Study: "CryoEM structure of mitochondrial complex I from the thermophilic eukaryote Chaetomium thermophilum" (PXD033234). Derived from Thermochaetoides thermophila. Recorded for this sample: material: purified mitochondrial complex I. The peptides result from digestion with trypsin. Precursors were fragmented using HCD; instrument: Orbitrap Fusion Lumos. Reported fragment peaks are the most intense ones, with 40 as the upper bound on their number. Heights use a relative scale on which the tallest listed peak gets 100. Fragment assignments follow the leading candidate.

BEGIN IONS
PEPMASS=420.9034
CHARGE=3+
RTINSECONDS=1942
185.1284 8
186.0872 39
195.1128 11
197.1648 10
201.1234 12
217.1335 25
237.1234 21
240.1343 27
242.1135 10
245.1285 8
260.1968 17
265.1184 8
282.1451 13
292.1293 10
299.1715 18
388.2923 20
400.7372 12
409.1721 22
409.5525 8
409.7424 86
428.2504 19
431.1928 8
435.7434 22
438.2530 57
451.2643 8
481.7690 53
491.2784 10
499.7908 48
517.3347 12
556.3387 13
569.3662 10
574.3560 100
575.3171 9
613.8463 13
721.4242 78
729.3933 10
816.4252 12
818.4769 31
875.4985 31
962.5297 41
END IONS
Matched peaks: 260.20 y2+ +LK, 388.29 y3+ +K, 517.33 y4+ +E, 574.36 y5+ +G, 721.42 y6+ +F, 818.48 y7+ +P, 409.74 y7++, 875.50 y8+ +G, 438.25 y8++, 962.53 y9+ +S, 481.77 y9++, 186.09 b2+ +NA, 299.17 b3+ +L, 400.74 y7-H2O++, 282.15 b3-NH3+, 185.13 internal AL, 201.12 internal LS, 217.13 internal PF-CO, 242.11 internal SGP, 245.13 internal PF, 428.25 internal GEKL, 431.19 internal PFGE
Peptide: NALSGPFGEKLK
Confidence: firm, 99%
Precursor mass error: +0.8 ppm; Intensity explained: 72%; Cleavages seen: 9 of 11; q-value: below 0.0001; Protein match: NADH-ubiquinone oxidoreductase 78 kDa subunit, mitochondrial (CTHT_0005960, G0RYA1); Location: 469-480; Taxon: Chaetomium thermophilum; Neutral mass: 1259.688 Da; Residues whose order the peaks leave open: N1-A2, L11-K12